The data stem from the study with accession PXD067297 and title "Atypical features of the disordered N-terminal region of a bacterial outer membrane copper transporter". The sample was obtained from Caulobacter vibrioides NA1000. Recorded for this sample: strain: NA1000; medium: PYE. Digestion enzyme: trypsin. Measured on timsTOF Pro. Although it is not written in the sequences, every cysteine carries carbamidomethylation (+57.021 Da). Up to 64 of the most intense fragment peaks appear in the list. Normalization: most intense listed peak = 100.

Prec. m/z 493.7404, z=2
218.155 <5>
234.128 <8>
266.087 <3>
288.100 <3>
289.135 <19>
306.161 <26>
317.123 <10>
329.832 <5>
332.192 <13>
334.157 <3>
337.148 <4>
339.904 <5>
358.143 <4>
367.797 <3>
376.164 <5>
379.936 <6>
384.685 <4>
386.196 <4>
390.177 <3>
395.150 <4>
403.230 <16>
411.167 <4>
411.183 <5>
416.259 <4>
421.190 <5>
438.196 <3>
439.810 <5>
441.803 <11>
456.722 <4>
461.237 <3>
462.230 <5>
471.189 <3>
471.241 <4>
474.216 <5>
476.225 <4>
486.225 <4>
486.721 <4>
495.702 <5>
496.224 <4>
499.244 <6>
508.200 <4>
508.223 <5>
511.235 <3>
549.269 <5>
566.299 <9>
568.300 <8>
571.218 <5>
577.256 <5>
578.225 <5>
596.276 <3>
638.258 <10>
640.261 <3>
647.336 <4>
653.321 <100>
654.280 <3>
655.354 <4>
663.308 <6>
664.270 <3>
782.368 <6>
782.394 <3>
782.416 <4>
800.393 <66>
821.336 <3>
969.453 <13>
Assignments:
332.192,y3
403.230,y4
566.299,y5
653.321,y6
800.393,y7
334.157,b2
421.190,b3
386.196,y4-NH3
549.269,y5-NH3
782.394,y7-H2O
306.161,a2
Candidate sequences:
1) WFSYANAK 99%
Error: +0.5 ppm | Bond coverage: 5 of 7 | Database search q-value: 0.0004 | From protein: TonB-dependent receptor (CCNA_00210, A0A0H3C4Q2) | Location: 207-214 | Organism: Caulobacter vibrioides | Residues whose order the peaks leave open: N6-K8